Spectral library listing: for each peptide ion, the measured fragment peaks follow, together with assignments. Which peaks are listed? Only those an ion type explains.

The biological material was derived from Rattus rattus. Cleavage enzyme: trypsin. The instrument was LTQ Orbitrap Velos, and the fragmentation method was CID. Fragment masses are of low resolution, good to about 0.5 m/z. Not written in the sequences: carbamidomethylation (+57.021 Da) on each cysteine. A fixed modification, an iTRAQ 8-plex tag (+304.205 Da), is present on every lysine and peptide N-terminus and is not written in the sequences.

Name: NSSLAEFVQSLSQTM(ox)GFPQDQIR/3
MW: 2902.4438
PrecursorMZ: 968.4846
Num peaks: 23
416.51 5 y3
756.53 100 y6
757.48 26 y6+i
898.98 5 b14²⁺
903.52 5 y7
906.63 11 b6
1053.66 8 b7
1054.67 5 b7+i
1065.89 10 b17-H2O²⁺
1074.85 27 b17²⁺
1107.68 6 y9
1152.73 13 b8
1153.78 7 b8+i
1208.54 5 y10
1280.81 10 b9
1281.76 4 b9+i
1365.51 14 b22²⁺
1367.75 4 b10
1463.89 4 b11-NH3
1480.81 9 b11
1481.81 6 b11+i
1695.95 4 b13
1696.96 4 b13+i
Conf.: 0.99